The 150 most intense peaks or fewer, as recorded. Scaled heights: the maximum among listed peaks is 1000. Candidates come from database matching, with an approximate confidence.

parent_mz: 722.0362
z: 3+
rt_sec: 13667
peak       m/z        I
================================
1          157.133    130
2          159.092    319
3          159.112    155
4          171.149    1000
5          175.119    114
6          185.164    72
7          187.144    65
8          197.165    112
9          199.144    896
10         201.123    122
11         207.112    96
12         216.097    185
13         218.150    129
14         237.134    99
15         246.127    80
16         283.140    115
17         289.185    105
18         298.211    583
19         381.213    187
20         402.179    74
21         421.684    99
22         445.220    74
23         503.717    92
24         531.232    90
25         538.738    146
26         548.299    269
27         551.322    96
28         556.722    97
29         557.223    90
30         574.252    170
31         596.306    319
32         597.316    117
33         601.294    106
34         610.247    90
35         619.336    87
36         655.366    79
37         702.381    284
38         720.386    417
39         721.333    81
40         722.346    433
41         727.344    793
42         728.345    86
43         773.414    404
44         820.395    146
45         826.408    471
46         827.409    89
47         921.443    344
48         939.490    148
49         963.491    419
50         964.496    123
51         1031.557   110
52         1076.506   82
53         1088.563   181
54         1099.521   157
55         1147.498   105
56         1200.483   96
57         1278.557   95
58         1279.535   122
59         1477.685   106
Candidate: VVVVGNPANTNC[+57.0215]LVMSQYAK
Conf.: 90%
Other candidates: none
Mods: carbamidomethylation on C12; Elemental formula: C93H154N26O29S2; Monoisotopic mass: 2163.0816 Da; Error: +2.4 ppm; Intensity explained: 45%; Bonds covered: 9 of 19; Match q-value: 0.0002; Protein match: Malate dehydrogenase (TRIADDRAFT_63987, B3S0L5); Residues whose order the peaks leave open: V4-N11, S16-Q17, A19-K20
Matched peaks:
m/z 171.149: a2
m/z 199.144: b2
m/z 201.123: y2-NH3
m/z 216.097: internal NT
m/z 218.150: y2
m/z 283.140: internal NPA
m/z 298.211: b3
m/z 381.213: y3
m/z 551.322: b6-NH3
m/z 596.306: y5
m/z 727.344: y6
m/z 728.345: y6 isotope
m/z 826.408: y7
m/z 827.409: y7 isotope
m/z 939.490: y8
m/z 1099.521: y9

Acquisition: The origin of the sample is Trichoplax sp. H2. Conditions of this sample: material: whole animals. Cleaved with trypsin. Fragmentation was carried out by HCD, with Q Exactive as the instrument.